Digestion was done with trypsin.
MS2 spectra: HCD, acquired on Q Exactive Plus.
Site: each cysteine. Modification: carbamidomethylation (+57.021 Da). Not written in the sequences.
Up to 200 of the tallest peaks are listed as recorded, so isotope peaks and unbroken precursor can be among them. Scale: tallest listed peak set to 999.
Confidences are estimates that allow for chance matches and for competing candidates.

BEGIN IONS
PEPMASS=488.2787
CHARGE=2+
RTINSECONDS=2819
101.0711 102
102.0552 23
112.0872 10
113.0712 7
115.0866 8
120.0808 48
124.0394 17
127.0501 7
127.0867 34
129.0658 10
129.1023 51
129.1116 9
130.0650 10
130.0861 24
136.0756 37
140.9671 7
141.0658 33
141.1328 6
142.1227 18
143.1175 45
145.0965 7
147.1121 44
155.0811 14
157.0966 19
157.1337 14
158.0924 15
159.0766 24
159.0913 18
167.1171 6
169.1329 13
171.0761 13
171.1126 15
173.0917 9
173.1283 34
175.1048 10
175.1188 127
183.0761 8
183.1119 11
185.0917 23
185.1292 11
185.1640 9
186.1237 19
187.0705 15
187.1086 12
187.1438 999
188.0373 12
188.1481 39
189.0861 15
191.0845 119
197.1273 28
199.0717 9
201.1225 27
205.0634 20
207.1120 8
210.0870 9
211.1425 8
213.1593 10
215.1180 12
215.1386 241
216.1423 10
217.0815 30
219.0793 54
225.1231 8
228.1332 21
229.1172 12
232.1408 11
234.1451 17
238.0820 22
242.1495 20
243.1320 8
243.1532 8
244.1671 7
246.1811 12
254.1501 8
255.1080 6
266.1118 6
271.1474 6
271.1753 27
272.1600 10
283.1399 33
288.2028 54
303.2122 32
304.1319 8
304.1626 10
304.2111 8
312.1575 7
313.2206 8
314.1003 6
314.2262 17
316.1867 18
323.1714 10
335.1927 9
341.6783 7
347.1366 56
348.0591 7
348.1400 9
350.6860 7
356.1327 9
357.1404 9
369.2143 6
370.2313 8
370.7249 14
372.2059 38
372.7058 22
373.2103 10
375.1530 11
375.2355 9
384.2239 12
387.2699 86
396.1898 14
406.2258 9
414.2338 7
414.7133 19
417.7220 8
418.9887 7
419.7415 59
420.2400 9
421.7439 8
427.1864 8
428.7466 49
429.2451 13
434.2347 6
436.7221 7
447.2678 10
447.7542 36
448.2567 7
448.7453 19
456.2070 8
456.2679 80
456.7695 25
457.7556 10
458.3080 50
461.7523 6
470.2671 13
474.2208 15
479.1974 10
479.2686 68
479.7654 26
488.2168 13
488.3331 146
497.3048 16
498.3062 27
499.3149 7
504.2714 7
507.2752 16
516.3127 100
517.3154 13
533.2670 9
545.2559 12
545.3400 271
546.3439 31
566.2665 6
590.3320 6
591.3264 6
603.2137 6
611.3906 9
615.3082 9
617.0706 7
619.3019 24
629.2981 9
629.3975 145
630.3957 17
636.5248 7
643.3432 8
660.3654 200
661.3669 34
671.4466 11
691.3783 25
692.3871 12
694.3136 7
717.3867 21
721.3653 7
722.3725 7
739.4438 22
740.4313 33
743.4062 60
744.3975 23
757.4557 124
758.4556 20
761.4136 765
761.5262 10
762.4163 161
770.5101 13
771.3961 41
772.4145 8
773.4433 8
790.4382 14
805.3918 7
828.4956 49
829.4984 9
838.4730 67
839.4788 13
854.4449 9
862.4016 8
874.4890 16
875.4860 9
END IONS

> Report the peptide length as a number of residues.
9 amino acid residues.

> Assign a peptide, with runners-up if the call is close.
1. TLTDSAVLR (confidence 0.99)

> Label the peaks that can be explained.
  175.1188 y_1
  288.2028 y_2
  387.2699 y_3
  458.3080 y_4
  545.3400 y_5
  660.3654 y_6
  761.4136 y_7
  215.1386 b_2
  316.1867 b_3
  158.0924 y_1-NH3
  271.1753 y_2-NH3
  643.3432 y_6-NH3
  743.4062 y_7-H2O
  372.2059 y_7-H2O++
  428.7466 y_8-H2O++
  197.1273 b_2-H2O
  187.1438 a_2
  479.2686 p-H2O++
  141.0658 SA-H2O internal
  143.1175 AV-CO internal
  159.0766 SA internal
  171.1126 AV internal
  185.1640 VL-CO internal
  189.0861 TD-CO internal
  199.0717 TD-H2O internal
  213.1593 VL internal
  217.0815 TD internal
  375.1530 TDSA internal
  112.0872 immonium R-NH3
  129.1116 immonium R
  188.1481 a_2 isotope
  216.1423 b_2 isotope
  372.7058 y_7-H2O++ isotope
  373.2103 y_7-H2O++ 2nd isotope
  429.2451 y_8-H2O++ isotope
  546.3439 y_5 isotope
  661.3669 y_6 isotope
  762.4163 y_7 isotope
Another precursor seems to contribute: KPATVIEDVTATSK [z=3] - y_1 147.1121, y_2 234.1451, y_3 335.1927, y_4 406.2258, b_5 497.3048, y_5 507.2752